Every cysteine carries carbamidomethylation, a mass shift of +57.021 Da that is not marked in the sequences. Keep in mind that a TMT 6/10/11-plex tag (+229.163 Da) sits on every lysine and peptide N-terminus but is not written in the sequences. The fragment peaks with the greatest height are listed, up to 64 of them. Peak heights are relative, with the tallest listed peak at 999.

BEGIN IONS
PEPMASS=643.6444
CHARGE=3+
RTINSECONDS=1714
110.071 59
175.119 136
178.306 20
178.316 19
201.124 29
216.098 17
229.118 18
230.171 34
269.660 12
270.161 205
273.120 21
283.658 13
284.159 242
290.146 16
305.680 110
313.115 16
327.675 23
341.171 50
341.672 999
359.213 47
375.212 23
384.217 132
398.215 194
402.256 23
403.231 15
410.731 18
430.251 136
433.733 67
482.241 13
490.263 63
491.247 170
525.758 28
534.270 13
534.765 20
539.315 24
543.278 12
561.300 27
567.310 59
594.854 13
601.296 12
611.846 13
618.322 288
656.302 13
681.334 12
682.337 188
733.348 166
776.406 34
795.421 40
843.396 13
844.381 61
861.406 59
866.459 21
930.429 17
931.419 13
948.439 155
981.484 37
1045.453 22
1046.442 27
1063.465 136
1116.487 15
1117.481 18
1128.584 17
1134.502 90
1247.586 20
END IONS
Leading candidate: EAHDLADSQDGASIDR, confident, 99%
Elemental formula: C75[13C]4H126N23[15N]O32 | Calculated mass: 1927.9075 Da | Intensity explained: 84% | Backbone bonds with an ion: 15 of 15 | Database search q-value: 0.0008 | Observed mass: 1927.911 Da
Labelled peaks: 175.12 [y1 +R], 290.15 [y2 +D], 403.23 [y3 +I], 490.26 [y4 +S], 561.30 [y5 +A], 618.32 [y6 +G], 733.35 [y7 +D], 861.41 [y8 +Q], 948.44 [y9 +S], 1063.47 [y10 +D], 1134.50 [y11 +A], 1247.59 [y12 +L], 359.21 [b1 +E], 430.25 [b2 +A], 567.31 [b3 +H], 284.16 [b3++], 682.34 [b4 +D], 341.67 [b4++], 795.42 [b5 +L], 398.22 [b5++], 866.46 [b6 +A], 433.73 [b6++], 981.48 [b7 +D], 491.25 [b7++], 534.77 [b8++ +S], 656.30 [b10++ +QD], 273.12 [y2-NH3], 601.30 [y6-NH3], 843.40 [y8-H2O], 844.38 [y8-NH3], 930.43 [y9-H2O], 931.42 [y9-NH3], 1045.45 [y10-H2O], 1046.44 [y10-NH3], 1116.49 [y11-H2O], 1117.48 [y11-NH3], 482.24 [b7-H2O++], 525.76 [b8-H2O++], 402.26 [a2], 539.32 [a3], 201.12 [int SI], 216.10 [int SQ], 229.12 [int DL], 110.07 [imm(H)], 230.17 [cleaved tag]

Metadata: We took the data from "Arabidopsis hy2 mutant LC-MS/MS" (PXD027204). Sample species: Arabidopsis thaliana. Conditions of this sample: strain: Col-4; material: seedlings; genotype: wild type; medium: half-strength Murashige and Skoog, 1% sucrose, agar; fraction: 5. The digesting enzyme was trypsin. Run on Orbitrap Fusion Lumos, fragmented with HCD.